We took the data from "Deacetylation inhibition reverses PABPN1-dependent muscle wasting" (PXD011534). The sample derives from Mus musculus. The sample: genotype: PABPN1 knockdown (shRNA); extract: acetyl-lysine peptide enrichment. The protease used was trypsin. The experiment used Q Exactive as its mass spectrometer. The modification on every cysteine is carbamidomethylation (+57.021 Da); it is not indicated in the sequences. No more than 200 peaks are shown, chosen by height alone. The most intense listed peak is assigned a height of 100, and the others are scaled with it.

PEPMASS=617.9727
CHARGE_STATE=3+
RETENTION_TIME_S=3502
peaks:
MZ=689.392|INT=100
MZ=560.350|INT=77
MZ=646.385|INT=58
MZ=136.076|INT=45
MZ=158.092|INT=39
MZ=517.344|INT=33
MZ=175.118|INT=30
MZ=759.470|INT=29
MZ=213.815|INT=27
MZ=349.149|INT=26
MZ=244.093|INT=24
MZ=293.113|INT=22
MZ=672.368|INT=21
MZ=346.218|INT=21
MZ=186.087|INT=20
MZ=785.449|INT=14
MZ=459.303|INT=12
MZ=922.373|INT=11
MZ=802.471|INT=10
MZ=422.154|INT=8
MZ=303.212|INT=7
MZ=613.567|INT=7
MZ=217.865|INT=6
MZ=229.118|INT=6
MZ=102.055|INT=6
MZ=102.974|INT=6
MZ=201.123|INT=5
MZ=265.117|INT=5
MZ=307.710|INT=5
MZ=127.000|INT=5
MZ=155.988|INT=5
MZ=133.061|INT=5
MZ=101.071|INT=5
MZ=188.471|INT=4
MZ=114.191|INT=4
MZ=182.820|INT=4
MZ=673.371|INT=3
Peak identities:
imm(Q): 101.071
imm(E): 102.055
imm(Y): 136.076
a2: 158.092
y1: 175.118
b2: 186.087
SL internal: 201.123
LD internal: 229.118
DQ internal: 244.093
YE-CO internal: 265.117
YE internal: 293.113
y2: 346.218
b3: 349.149
YEE internal: 422.154
y3: 459.303
y4: 560.350
y5-NH3: 672.368
y5-NH3 isotope: 673.371
y5: 689.392
y6-NH3: 785.449
y6: 802.471
b8: 922.373
Best match: NAYEESLDQLETLK[Carbamyl]R
Confidence: probable
Modifications: carbamylation on K14
Formula: C78H126N22O30
Monoisotopic mass: 1850.9010 Da
Bonds covered: 9 of 14
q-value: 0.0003
Precursor neutral mass: 1850.896 Da